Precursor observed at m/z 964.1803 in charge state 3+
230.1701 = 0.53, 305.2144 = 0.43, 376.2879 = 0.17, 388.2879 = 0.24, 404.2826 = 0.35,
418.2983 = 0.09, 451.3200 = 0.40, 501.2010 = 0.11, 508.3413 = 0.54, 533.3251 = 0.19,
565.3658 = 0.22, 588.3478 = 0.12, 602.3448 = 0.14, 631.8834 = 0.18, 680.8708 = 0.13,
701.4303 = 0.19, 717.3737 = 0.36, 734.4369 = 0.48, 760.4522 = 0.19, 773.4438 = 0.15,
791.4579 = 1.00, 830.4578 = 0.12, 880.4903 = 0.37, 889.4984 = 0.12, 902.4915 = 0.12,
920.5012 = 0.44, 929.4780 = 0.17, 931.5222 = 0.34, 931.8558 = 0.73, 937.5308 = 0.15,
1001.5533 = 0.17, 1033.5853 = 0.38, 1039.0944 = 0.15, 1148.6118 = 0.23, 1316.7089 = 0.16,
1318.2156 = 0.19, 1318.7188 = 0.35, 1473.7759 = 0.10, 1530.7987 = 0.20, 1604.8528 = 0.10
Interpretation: [TMTpro]-VES[Phospho]DLK[TMTpro]GPEVDIEGPEGK[TMTpro]
Certainty: 0.99
Competing matches: none close
Molecular formula: C105[13C]21H208N23[15N]6O44P | Monoisotopic mass: 2889.5194 Da | Explained intensity: 73% | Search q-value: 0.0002 | Source protein: Neuroblast differentiation-associated protein AHNAK (AHNAK, Q09666)
Peak identities: 451.3200 y1, 508.3413 y2, 734.4369 y4, 791.4579 y5, 920.5012 y6, 1033.5853 y7, 1148.6118 y8, 1473.7759 y11, 1530.7987 y12, 404.2826 b1, 533.3251 b2, 680.8708 b6(2+), 929.4780 b11(2+), 773.4438 y5-18, 902.4915 y6-18, 602.3448 b3-98, 717.3737 b4-98, 830.4578 b5-98, 631.8834 b6-98(2+), 880.4903 b11-98(2+), 1001.5533 b13-98(2+), 376.2879 a1, 931.5222 p-98(3+), 305.2144 tag ion, 931.8558 p-98(3+) 13C

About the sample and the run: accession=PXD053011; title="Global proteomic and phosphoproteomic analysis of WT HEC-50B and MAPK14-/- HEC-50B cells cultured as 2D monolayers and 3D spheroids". Origin (species): Homo sapiens. Sample conditions: strain: HEC-50B; material: cells; time: 12 days culture; extract: phosphopeptides (Fe-NTA enrichment); mixed conditions: wild type and MAPK14 knockout, 2D monolayer and 3D spheroid; fraction: 1. Proteolysis: trypsin. Instrument and fragmentation method: Orbitrap Exploris 480, HCD.